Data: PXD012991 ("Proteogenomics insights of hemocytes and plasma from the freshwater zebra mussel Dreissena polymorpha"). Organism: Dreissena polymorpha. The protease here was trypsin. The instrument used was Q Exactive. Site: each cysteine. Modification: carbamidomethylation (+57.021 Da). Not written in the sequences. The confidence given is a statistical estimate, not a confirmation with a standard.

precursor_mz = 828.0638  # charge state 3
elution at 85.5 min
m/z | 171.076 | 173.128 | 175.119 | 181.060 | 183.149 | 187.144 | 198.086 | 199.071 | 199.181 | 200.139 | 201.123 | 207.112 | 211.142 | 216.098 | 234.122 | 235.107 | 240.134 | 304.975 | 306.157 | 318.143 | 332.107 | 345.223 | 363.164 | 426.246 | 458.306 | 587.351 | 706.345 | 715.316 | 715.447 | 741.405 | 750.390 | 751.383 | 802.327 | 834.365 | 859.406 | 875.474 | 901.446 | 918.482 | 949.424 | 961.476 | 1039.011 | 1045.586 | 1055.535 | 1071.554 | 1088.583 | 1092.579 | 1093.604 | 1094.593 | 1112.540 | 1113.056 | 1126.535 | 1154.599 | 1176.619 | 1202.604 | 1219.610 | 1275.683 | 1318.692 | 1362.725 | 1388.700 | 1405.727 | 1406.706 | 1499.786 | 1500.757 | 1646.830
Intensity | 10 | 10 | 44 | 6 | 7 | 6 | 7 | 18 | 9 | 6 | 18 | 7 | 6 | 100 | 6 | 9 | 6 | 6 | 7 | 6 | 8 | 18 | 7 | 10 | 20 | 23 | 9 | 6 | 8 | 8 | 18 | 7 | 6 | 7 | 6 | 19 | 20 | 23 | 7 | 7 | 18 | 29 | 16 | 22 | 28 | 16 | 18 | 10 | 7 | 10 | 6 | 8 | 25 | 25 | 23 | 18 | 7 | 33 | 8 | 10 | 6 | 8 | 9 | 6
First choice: none found
Observed mass: 2481.170 Da